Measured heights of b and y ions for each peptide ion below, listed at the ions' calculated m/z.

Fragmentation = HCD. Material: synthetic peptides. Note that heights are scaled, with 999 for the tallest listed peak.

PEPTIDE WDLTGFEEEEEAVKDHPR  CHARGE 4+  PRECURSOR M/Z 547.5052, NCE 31
175.119 118 y1
205.119 26 y3^2+
262.632 14 y4^2+
272.172 347 y2
302.114 314 b2
326.680 113 y5^2+
376.214 89 y6^2+
409.231 783 y3
411.733 267 y7^2+
415.198 68 b3
476.254 320 y8^2+
516.245 69 b4
524.258 320 y4
538.918 33 y13^3+
540.775 511 y9^2+
573.267 285 b5
591.608 26 y15^3+
605.297 674 y10^2+
652.353 449 y5
669.818 999 y11^2+
720.335 111 b6
734.339 576 y12^2+
751.421 192 y6
807.873 78 y13^2+
822.458 168 y7
836.384 160 y14^2+
849.378 46 b7
886.908 105 y15^2+
951.501 84 y8
978.420 15 b8
1080.543 52 y9

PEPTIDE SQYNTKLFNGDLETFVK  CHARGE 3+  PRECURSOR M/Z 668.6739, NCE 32
147.113 161 y1
216.098 999 b2
246.181 129 y2
368.716 12 y6^2+
379.161 139 b3
393.250 102 y3
418.219 7 b7^2+
493.204 11 b4
494.297 203 y4
585.295 9 y10^2+
594.252 35 b5
623.340 164 y5
705.885 126 y12^2+
722.347 22 b6
736.424 190 y6
756.409 131 y13^2+
813.430 167 y14^2+
835.431 75 b7
851.451 90 y7
894.962 497 y15^2+
908.472 306 y8
982.499 23 b8
1022.515 256 y9
1153.564 27 b10
1169.584 294 y10
1282.668 188 y11
1410.763 23 y12

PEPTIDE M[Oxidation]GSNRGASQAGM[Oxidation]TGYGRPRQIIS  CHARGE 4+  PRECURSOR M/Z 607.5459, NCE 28
106.050 27 y1
205.064 174 b2
281.624 13 b5^2+
292.096 16 b3
310.134 21 b6^2+
345.653 109 b7^2+
389.169 96 b8^2+
453.198 227 b9^2+
463.780 12 y8^2+
465.578 38 y12^3+
484.586 26 y13^3+
488.717 127 b10^2+
517.228 45 b11^2+
550.951 29 y15^3+
573.823 227 y10^2+
579.962 43 y16^3+
624.346 379 y11^2+
674.681 27 y19^3+
690.299 119 b7
697.864 207 y12^2+
712.696 139 y20^3+
726.375 973 y13^2+
741.706 277 y21^3+
760.714 599 y22^3+
761.893 999 y14^2+
777.331 96 b8
825.923 174 y15^2+
869.439 112 y16^2+
905.389 69 b9
933.468 22 y18^2+
1033.448 16 b11

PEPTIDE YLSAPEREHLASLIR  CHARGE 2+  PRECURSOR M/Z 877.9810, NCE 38
175.119 999 y1
277.155 487 b2
288.203 134 y2
364.187 282 b3
542.265 264 b9^2+
547.825 224 y9^2+
559.356 260 y5
634.325 216 b11^2+
660.873 113 y11^2+
672.440 265 y6
677.841 92 b12^2+
734.383 127 b13^2+
809.499 425 y7
817.420 77 b7
938.542 218 y8
946.463 117 b8
1083.522 121 b9
1467.759 85 b13

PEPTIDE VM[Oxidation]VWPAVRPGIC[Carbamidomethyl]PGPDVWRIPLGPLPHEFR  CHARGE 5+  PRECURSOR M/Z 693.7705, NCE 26
175.119 29 y1
226.119 11 y3^2+
229.119 13 y5^3+
247.111 999 b2
294.648 15 y4^2+
322.187 67 y2
343.174 333 y5^2+
346.180 758 b3
448.243 46 y7^2+
451.230 29 y3
476.754 57 y8^2+
478.263 10 b8^2+
532.259 266 b4
572.995 75 y14^3+
581.822 27 y10^2+
588.289 55 y4
611.337 12 y15^3+
611.842 21 b11^2+
638.364 15 y11^2+
643.688 91 y16^3+
685.342 343 y5
691.857 28 b12^2+
695.046 337 y18^3+
748.390 59 y19^3+
798.426 27 y6
809.454 29 y13^2+
837.442 31 y22^3+
838.448 19 b22^3+
857.456 45 b23^3+
858.988 27 y14^2+
889.476 19 y23^3+
889.807 22 b24^3+
895.478 21 y7
916.502 31 y15^2+
922.499 32 y24^3+
946.178 54 y25^3+
952.500 25 y8
965.028 82 y16^2+
978.529 506 y26^3+
993.539 37 y17^2+
1005.538 23 b27^3+
1042.065 106 y18^2+
1162.637 21 y10

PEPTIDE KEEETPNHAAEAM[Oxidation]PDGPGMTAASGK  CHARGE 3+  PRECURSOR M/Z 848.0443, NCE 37
147.113 231 y1
204.134 414 y2
258.145 142 b2
291.166 561 y3
362.203 549 y4
433.241 398 y5
483.220 466 b8^2+
518.738 416 b9^2+
534.288 481 y6
554.257 491 b10^2+
617.278 229 b5
618.778 460 b11^2+
654.297 320 b12^2+
819.403 324 y9
828.373 392 b7
876.424 999 y10
965.432 152 b8
991.451 206 y11
1088.504 784 y12
1307.586 190 b12

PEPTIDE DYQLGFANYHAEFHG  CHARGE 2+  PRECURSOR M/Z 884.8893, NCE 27
213.098 203 y2
279.098 333 b2
360.167 129 y3
407.156 798 b3
489.209 83 y4
520.240 149 b4
523.228 28 y9^2+
560.246 197 y5
577.262 148 b5
596.762 44 y10^2+
625.273 145 y11^2+
681.815 235 y12^2+
697.305 253 y6
724.330 98 b6
745.844 159 y13^2+
795.367 49 b7
827.376 102 y14^2+
847.373 87 b14^2+
860.369 140 y7
974.411 276 y8
1045.449 492 y9
1072.473 33 b9
1192.517 294 y10
1209.532 61 b10
1249.538 999 y11
1280.569 48 b11
1362.623 425 y12
1409.612 77 b12
1490.681 20 y13
1556.680 59 b13

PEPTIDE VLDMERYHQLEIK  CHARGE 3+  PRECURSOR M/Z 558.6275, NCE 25
147.113 128 y1
213.160 115 b2
260.197 154 y2
328.187 32 b3
522.750 10 b8^2+
543.806 20 y8^2+
586.779 31 b9^2+
608.328 29 y9^2+
630.382 23 y5
643.322 8 b10^2+
673.848 109 y10^2+
707.843 191 b11^2+
731.361 999 y11^2+
764.385 32 b12^2+
787.903 377 y12^2+

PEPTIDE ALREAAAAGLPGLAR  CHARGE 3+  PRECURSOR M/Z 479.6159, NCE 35
175.119 84 y1
185.128 5 b2
246.156 19 y2
257.161 408 y5^2+
306.677 8 b6^2+
313.703 5 y6^2+
341.230 19 b3
342.195 18 b7^2+
359.240 38 y3
377.714 11 b8^2+
406.225 7 b9^2+
416.262 253 y4
470.272 13 b4
513.314 999 y5
541.309 28 b5
612.346 91 b6
626.398 20 y6
683.383 199 b7
683.402 199 y14^2+
811.442 565 b9
825.494 8 y9
896.531 142 y10
924.526 59 b10